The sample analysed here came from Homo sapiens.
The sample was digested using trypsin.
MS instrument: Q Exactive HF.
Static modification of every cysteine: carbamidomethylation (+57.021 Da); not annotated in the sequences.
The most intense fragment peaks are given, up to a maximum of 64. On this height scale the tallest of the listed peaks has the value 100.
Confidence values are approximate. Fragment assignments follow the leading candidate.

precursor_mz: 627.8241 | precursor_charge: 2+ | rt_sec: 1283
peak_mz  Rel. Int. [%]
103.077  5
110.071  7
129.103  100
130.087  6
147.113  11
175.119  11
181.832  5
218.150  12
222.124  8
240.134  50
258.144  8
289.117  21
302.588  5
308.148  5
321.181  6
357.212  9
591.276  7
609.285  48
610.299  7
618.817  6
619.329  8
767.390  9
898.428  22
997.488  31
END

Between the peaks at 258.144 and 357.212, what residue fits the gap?
Delta = 99.068; match: valine (V) (residue mass 99.068).

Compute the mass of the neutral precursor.
That works out to 1253.634 Da: (m/z − 1.00728) × 2.

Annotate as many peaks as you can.
y1 +K 147.113, y2 +A 218.150, y6 767.390, y7 +M 898.428, y8 +V 997.488, b2 +EK 258.144, b3 +V 357.212, y1-18 129.103, y1-17 130.087, b2-18 240.134, precursor-18^2 618.817

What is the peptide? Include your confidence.
EKVMYEKEAK
Conf.: 99%

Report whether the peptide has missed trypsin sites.
2, located after K2 and K7.